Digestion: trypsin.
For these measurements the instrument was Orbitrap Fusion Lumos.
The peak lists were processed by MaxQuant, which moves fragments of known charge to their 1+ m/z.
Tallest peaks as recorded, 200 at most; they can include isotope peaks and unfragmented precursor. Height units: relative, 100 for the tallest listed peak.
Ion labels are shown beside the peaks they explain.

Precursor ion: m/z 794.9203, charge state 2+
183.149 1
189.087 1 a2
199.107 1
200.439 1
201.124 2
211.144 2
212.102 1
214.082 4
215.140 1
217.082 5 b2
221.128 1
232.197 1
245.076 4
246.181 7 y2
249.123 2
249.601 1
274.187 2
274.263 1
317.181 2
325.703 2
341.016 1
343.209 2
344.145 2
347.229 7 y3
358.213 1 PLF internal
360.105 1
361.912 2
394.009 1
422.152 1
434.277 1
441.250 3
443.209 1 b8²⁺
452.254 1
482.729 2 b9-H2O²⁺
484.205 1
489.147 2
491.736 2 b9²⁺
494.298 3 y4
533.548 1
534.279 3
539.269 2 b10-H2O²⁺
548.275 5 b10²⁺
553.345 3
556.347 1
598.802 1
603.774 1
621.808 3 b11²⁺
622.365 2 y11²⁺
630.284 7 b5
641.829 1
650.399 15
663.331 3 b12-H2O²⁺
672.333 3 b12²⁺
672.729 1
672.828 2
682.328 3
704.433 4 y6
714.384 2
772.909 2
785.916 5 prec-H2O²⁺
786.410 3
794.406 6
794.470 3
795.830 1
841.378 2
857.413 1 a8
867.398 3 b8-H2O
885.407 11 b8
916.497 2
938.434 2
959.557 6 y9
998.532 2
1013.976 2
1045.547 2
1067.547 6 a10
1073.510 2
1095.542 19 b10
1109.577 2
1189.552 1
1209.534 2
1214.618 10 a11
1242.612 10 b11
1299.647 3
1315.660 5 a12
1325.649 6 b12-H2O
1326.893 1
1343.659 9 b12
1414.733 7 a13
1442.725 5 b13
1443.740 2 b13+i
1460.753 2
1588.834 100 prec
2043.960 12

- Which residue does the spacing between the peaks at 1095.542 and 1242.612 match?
  The peaks are 147.070 apart, matching phenylalanine (F) with residue mass 147.068.

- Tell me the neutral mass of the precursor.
  Taking the proton mass 1.00728 off the m/z and then multiplying by 2 gives 1587.826 Da.

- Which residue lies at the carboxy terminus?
  Lysine [K].

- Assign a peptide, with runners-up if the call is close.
  SEEQRPGTPLFTVK
Confidence: 0.99
Also possible: n/a